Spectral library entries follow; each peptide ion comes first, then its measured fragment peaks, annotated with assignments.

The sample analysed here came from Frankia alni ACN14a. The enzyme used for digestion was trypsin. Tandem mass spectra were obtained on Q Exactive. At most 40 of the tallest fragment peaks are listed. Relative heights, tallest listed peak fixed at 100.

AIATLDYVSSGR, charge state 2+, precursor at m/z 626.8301
110.072(5);
120.081(5);
129.102(7);
136.076(15) "immonium Y";
145.097(8) "internal AT-CO";
157.134(100) "a2";
169.134(5);
171.113(4);
173.092(15) "internal AT";
175.119(12) "y1";
185.129(68) "b2";
187.144(7);
197.128(4);
249.160(11);
253.093(7);
255.145(5);
256.166(16) "b3";
268.166(12);
272.172(17);
277.155(12);
319.171(6) "y3";
339.203(15) "b4-H2O";
357.213(12) "b4";
401.202(5) "internal ATLD";
406.205(25) "y4";
505.273(21) "y5";
525.766(4) "y10-H2O²⁺";
579.290(6);
658.325(4);
668.336(43) "y6";
671.351(5);
673.884(5);
729.362(5);
783.364(60) "y7";
876.431(10);
896.447(33) "y8";
975.505(5);
997.496(27) "y9";
1050.526(7) "y10-H2O";
1068.532(52) "y10"
Confidence: near certain, 99%

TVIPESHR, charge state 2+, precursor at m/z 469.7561
70.066(6) "immonium P";
72.082(2) "immonium V";
86.097(38) "immonium L/I";
101.072(3);
129.102(3);
173.129(80) "a2";
175.119(14) "y1";
201.123(97) "b2";
227.102(2) "internal PE";
269.184(2);
295.148(2) "y2-NH3";
304.151(2) "y5-H2O²⁺";
312.178(1) "y2";
313.156(53) "y5²⁺";
314.208(2) "b3";
369.698(9) "y6²⁺";
399.210(12) "y3";
528.253(7) "y4";
565.271(1);
607.297(2) "y5-H2O";
608.278(5) "y5-NH3";
625.306(100) "y5";
738.391(20) "y6"
Confidence: near certain, 99%

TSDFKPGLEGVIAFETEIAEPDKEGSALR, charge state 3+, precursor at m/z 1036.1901
276.170(18) "internal FK";
286.104(15) "b3-H2O";
304.114(51) "b3";
397.208(9) "internal PGLE";
423.187(26) "a4";
451.182(21) "b4";
486.759(13) "y9²⁺";
503.293(10) "y5";
525.304(7);
553.298(14) "internal PGLEGV";
579.277(9) "b5";
632.336(6) "y6";
643.341(7) "y12²⁺";
666.382(11);
737.419(8);
760.431(19) "y7";
886.139(7);
886.467(13);
931.960(5) "y17²⁺";
972.511(69) "y9";
1013.531(7);
1066.546(10) "y20²⁺";
1101.554(24) "y10";
1131.085(7);
1131.568(19) "b11";
1172.591(44) "y11";
1243.623(5);
1244.646(11) "b12";
1255.646(7) "y24-H2O²⁺";
1264.646(100) "y24²⁺";
1285.675(19) "y12";
1315.689(9) "b13";
1414.718(10) "y13";
1417.730(6);
1515.767(16) "y14";
1644.809(10) "y15";
1791.884(11) "y16";
1862.929(13);
1863.910(12);
1976.005(7) "y18"
Confidence: near certain, 99%

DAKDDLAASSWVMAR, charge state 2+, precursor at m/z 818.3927
129.102(100);
136.076(63);
169.097(15);
175.119(56) "y1";
201.123(27);
207.113(23);
215.103(51);
226.118(14);
229.118(31);
235.108(14);
246.155(17) "y2";
286.140(54);
430.195(28) "b4";
545.219(17) "b5";
570.340(15);
627.357(38);
658.306(14) "b6";
698.404(20);
725.364(19) "y13²⁺";
749.379(19) "y6";
769.437(18);
779.445(22);
836.407(43) "y7";
885.403(13);
898.481(17);
907.446(64) "y8";
943.505(13);
978.483(85) "y9";
1000.535(23);
1013.464(16);
1056.550(46);
1057.551(97);
1091.563(32) "y10";
1176.525(21);
1185.599(21);
1186.598(60);
1206.590(30) "y11";
1277.558(16);
1321.623(52) "y12";
1349.658(15)
Confidence: near certain, 99%